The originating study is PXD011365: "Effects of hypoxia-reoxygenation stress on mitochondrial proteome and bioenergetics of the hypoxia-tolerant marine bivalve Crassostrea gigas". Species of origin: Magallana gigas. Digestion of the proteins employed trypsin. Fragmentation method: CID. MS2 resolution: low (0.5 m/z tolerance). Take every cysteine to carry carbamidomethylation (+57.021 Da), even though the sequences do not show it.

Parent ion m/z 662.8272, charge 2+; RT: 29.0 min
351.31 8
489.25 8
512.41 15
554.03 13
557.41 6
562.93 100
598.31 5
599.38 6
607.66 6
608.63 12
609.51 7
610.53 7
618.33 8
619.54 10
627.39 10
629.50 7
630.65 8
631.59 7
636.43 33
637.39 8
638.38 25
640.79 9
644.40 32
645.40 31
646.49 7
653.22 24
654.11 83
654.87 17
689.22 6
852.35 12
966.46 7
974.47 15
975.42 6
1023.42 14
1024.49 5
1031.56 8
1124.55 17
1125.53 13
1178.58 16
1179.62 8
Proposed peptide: SITGNTDREGFK, 0.99
Mods: none
Calculated mass: 1323.6419 Da
Error: -1.5 ppm
Intensity explained: 65%
Cleavages seen: 9 of 11
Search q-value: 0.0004
Protein match: Small ribosomal subunit protein mS31 (A0A8W8JDX6)
Position in protein: 644-655
Organism: Magallana gigas
Observed mass: 1323.640 Da
Ions assigned:
* 562.93 = y10^2+
* 654.11 = parent-H2O^2+
* 636.43 = y5
* 1124.55 = y10
* 1178.58 = b11
* 512.41 = y9^2+
* 974.47 = b9
* 1023.42 = y9
* 554.03 = y10-H2O^2+
* 1125.53 = y10 13C
* 852.35 = y7
* 619.54 = y11^2+
* 351.31 = y3
* 1031.56 = b10
* 618.33 = y5-H2O
* 1179.62 = b11 13C
* 637.39 = y5 13C
* 966.46 = y8
* 610.53 = y11-H2O^2+
* 557.41 = b6-NH3
* 689.22 = b7
* 975.42 = b9 13C
* 1024.49 = y9 13C